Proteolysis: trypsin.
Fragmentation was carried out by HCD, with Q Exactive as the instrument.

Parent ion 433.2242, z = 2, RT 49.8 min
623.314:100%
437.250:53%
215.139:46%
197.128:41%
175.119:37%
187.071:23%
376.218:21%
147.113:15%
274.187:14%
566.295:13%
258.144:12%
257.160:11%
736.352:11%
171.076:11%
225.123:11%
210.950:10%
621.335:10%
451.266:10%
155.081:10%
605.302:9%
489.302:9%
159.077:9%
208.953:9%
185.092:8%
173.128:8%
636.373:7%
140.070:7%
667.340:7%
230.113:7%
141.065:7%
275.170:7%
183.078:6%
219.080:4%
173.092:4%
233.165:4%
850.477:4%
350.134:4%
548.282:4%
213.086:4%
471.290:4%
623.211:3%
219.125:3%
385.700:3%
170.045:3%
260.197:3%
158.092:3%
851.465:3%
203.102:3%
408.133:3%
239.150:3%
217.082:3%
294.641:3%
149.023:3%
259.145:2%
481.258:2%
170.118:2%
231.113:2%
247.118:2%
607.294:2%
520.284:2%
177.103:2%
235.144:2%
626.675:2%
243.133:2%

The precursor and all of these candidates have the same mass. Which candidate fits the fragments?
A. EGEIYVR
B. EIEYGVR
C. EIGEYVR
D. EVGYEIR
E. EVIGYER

Chosen: C (EIGEYVR). Matched b and y fragment ions: 4 for A, 4 for B, 6 for C, 1 for D and 1 for E.

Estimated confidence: confident, 98%
Assignments:
ion	m/z
y(1)	175.119
y(2)	274.187
y(3)	437.250
y(4)	566.295
y(5)	623.314
b(2)	243.133
y(1)-17	158.092
y(2)-17	257.160
y(4)-18	548.282
y(5)-18	605.302
b(2)-18	225.123
a(2)	215.139
int GE-28	159.077
int GE	187.071
int GEY	350.134